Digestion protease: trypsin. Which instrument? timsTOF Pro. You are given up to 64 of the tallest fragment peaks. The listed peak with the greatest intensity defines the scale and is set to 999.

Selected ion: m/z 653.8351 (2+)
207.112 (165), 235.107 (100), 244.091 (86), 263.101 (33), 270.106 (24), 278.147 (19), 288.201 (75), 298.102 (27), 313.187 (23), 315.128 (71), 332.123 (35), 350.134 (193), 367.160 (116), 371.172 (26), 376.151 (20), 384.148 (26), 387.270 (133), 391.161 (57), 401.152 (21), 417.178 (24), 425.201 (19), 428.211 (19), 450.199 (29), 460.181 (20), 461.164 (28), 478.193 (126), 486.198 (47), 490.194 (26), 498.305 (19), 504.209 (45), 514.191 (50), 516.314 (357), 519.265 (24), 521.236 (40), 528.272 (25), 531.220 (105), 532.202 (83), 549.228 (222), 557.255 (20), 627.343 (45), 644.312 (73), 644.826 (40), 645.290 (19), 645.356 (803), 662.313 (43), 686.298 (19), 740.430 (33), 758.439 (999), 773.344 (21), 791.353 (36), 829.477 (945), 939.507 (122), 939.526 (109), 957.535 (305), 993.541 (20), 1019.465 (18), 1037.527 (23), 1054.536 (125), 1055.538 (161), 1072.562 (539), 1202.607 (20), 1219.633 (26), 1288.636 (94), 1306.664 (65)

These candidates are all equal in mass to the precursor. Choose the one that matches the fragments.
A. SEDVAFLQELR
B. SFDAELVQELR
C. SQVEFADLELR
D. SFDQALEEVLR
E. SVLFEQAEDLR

The answer is D.

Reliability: 99%
Peak assignments: 288.201 (y2), 387.270 (y3), 516.314 (y4), 645.356 (y5), 758.439 (y6), 829.477 (y7), 957.535 (y8), 1072.562 (y9), 1219.633 (y10), 235.107 (b2), 350.134 (b3), 478.193 (b4), 549.228 (b5), 662.313 (b6), 791.353 (b7), 1019.465 (b9), 498.305 (y4-H2O), 627.343 (y5-H2O), 740.430 (y6-H2O), 939.526 (y8-H2O), 1055.538 (y9-NH3), 528.272 (y9-NH3²⁺), 1202.607 (y10-NH3), 332.123 (b3-H2O), 460.181 (b4-H2O), 461.164 (b4-NH3), 531.220 (b5-H2O), 532.202 (b5-NH3), 645.290 (b6-NH3), 773.344 (b7-H2O), 207.112 (a2), 450.199 (a4), 521.236 (a5), 644.826 (parent-H2O²⁺), 1306.664 (parent), 244.091 (internal DQ), 263.101 (internal FD), 313.187 (internal QAL), 315.128 (internal DQA), 391.161 (internal FDQ), 428.211 (internal DQAL)